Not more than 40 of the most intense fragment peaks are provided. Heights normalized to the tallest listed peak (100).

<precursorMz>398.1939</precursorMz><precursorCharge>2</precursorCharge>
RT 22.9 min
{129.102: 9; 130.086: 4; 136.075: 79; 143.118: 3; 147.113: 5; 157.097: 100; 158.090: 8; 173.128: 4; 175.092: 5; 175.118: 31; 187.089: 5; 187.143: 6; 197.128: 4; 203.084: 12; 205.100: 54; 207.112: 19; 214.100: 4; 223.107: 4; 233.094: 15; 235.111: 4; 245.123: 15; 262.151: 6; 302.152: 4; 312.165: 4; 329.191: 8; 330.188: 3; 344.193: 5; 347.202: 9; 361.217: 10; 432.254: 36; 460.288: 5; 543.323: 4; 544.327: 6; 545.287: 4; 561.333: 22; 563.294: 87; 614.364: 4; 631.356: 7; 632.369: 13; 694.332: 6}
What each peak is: 175.118 -> y1, 262.151 -> y2, 361.217 -> y3, 432.254 -> y4, 563.294 -> y5, 694.332 -> y6, 233.094 -> b2, 158.090 -> y1-17, 245.123 -> y2-17, 344.193 -> y3-17, 545.287 -> y5-18, 205.100 -> a2, 203.084 -> MA internal, 302.152 -> MAV internal
Peptide call: TMMAVSR [high]
Modifications: none; Theoretical neutral mass: 794.3779 Da; Error: -5.8 ppm; Backbone bonds with an ion: 6 of 6; Protein: Nuclear nucleic acid-binding protein C1D (C1d, O35473); Protein positions: 34-40; Taxon: Mus musculus; Neutral mass: 794.373 Da

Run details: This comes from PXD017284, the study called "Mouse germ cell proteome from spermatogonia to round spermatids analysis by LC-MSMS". The sample originates from Mus musculus. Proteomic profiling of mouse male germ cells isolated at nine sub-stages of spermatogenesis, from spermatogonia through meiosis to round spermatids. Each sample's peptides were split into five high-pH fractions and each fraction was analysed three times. Experimental condition: material: male germ cells; fraction: fraction 3. Cleavage enzyme: trypsin. The fragmentation method was HCD, and the measurements were made on Q Exactive HF.